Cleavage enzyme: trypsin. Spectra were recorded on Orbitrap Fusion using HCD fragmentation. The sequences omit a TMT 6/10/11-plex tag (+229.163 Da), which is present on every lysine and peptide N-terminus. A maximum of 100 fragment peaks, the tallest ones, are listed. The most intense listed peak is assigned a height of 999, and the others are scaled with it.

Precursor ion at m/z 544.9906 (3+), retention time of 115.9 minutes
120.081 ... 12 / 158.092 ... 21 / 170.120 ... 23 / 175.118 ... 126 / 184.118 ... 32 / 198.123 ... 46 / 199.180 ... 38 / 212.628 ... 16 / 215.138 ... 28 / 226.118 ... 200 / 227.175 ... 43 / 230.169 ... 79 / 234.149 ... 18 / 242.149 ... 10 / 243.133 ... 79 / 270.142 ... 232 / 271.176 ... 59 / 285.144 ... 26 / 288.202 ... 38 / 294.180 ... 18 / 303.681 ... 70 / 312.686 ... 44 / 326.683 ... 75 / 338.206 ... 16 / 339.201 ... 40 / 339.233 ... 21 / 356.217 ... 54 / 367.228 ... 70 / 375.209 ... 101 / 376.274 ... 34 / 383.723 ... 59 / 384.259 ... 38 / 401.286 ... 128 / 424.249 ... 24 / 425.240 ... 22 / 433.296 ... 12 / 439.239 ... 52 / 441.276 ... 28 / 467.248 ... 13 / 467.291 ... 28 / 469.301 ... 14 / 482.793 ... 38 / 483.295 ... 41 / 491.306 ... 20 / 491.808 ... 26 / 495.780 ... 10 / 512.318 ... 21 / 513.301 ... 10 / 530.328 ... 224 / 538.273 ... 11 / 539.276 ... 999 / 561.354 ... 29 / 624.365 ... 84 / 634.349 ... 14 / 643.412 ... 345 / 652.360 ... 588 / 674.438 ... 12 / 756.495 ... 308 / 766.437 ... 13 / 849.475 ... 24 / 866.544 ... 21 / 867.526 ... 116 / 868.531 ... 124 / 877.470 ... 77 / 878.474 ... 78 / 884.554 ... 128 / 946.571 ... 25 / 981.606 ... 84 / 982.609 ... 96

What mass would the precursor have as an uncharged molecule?
The value is 1631.950 Da, the product of (m/z − 1.00728) and 3.

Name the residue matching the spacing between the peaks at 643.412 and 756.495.
Subtraction gives 113.083, which matches the residue mass of leucine or isoleucine (L/I) (113.084).

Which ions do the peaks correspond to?
175.118 is y(1) +R | 288.202 is y(2) +L | 401.286 is y(3) +L | 530.328 is y(4) +E | 643.412 is y(5) +L | 756.495 is y(6) +L | 884.554 is y(7) +Q | 981.606 is y(8) +P | 491.306 is y(8) 2+ | 367.228 is b(1) +H | 184.118 is b(1) 2+ | 424.249 is b(2) +G | 212.628 is b(2) 2+ | 539.276 is b(3) +D | 270.142 is b(3) 2+ | 652.360 is b(4) +L | 326.683 is b(4) 2+ | 375.209 is b(5) 2+ +P | 877.470 is b(6) +Q | 439.239 is b(6) 2+ | 495.780 is b(7) 2+ +L | 158.092 is y(1)-NH3 | 271.176 is y(2)-NH3 | 384.259 is y(3)-NH3 | 512.318 is y(4)-H2O | 513.301 is y(4)-NH3 | 866.544 is y(7)-H2O | 867.526 is y(7)-NH3 | 482.793 is y(8)-NH3 2+ | 634.349 is b(4)-H2O | 339.233 is a(1) | 624.365 is a(4) | 849.475 is a(6) | 198.123 is internal PQ-CO | 199.180 is internal LL-CO | 215.138 is internal LE-CO | 226.118 is internal PQ | 227.175 is internal LL | 242.149 is internal QL | 243.133 is internal LE | 338.206 is internal LLE-H2O | 339.201 is internal LPQ | 356.217 is internal LLE | 469.301 is internal LLEL | 230.169 is tag ion | 483.295 is y(8)-NH3 2+ isotope | 868.531 is y(7)-NH3 isotope | 878.474 is b(6) isotope | 982.609 is y(8) isotope

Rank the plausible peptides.
  HGDLPQLLELLR (confidence 0.99)

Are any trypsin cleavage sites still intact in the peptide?
None.

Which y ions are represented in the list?
y1, y2, y3, y4, y5, y6, y7 and y8.

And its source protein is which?
SD16537p (rictor, Q7YU91), residues 955 to 966.